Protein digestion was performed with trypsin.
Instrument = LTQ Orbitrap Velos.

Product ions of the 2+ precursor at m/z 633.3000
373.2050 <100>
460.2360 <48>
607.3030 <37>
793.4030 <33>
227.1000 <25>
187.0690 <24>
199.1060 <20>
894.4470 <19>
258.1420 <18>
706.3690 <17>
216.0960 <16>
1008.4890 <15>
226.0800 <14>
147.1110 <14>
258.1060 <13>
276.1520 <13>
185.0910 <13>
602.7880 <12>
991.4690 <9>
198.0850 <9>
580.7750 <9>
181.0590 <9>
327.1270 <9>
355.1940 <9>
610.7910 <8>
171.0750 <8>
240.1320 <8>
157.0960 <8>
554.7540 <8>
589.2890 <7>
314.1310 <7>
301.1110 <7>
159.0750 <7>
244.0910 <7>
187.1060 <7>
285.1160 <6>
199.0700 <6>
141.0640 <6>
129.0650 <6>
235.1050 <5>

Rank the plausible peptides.
AGENTSVFSPEK
ID confidence: 0.99

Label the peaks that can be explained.
y1 +K (147.1110); y2 +E (276.1520); y3 +P (373.2050); y4 +S (460.2360); y5 +F (607.3030); y6 +V (706.3690); y7 +S (793.4030); y8 +T (894.4470); y9 +N (1008.4890); b2 +AG (129.0650); b3 +E (258.1060); y2-H2O (258.1420); y3-H2O (355.1940); y5-H2O (589.2890); y9-NH3 (991.4690); internal SP-CO (157.0960); internal GE-CO (159.0750); internal SP (185.0910); internal GE (187.0690); internal SV (187.1060); internal NT-H2O (198.0850); internal PE-CO (199.1060); internal NT (216.0960); internal EN-H2O (226.0800); internal PE (227.1000); internal FS (235.1050); internal EN (244.0910); internal GEN (301.1110); internal SPE (314.1310)

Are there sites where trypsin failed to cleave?
No, none.

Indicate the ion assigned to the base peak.
m/z 373.2050 is due to y3, that is, the last 3 residues (PEK), charge 1+.

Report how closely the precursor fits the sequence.
m/z calculated: 633.3040. Resulting error: -6.4 ppm.